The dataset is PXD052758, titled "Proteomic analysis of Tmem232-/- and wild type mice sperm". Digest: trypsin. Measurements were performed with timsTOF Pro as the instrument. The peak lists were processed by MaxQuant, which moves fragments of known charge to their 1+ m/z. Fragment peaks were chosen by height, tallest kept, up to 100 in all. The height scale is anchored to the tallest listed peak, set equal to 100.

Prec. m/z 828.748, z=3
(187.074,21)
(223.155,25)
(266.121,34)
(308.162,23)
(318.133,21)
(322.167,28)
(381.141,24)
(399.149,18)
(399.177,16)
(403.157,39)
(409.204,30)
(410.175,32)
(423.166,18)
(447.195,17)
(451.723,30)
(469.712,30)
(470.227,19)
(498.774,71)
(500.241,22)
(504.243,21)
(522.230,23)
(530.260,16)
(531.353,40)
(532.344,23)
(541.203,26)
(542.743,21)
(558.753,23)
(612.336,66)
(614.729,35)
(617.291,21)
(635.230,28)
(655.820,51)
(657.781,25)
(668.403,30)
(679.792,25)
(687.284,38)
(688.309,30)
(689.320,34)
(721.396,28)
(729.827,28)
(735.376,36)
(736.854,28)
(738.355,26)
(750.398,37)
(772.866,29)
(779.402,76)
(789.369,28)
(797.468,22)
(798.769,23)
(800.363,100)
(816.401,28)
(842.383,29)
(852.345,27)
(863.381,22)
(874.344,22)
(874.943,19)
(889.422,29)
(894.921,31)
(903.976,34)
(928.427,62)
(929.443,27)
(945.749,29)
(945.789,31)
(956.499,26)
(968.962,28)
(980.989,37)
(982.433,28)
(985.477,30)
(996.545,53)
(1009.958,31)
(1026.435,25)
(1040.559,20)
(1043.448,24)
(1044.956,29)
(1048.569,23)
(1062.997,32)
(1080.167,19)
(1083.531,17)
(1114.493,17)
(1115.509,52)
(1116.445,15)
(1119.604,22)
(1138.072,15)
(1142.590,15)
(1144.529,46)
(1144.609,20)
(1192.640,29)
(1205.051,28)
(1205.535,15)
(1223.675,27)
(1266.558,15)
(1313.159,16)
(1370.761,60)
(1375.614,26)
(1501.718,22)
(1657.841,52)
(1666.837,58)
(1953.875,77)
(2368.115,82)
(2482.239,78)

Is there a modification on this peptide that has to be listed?
Yes; deamidation on N9.

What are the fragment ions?
531.353 y5, 668.403 y6 +H, 996.545 y9 +AEQ, 498.774 y9(2+), 1223.675 y11 +NL, 612.336 y11(2+), 1370.761 y12 +F, 721.396 y13(2+) +A, 956.499 y17(2+), 410.175 b4, 687.284 b6 +YN, 800.363 b7 +L, 928.427 b8 +Q, 1043.448 b9 +N[+0.9840], 522.230 b9(2+), 1114.493 b10 +A, 1375.614 b12 +FN, 688.309 b12(2+), 1953.875 b17, 1666.837 y15-H2O, 1026.435 b9-NH3, 679.792 b12-NH3(2+)

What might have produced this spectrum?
{"SNAHYNLQN[+0.9840]AFNLAEQHLGLTK": "98%"}

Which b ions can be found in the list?
b4, b6, b7, b8, b9, b10, b12 and b17.

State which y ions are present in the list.
y5, y6, y9, y11, y12, y13 and y17.

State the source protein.
Spectrin beta chain, non-erythrocytic 1 (Sptbn1, Q62261), residues 228 to 249.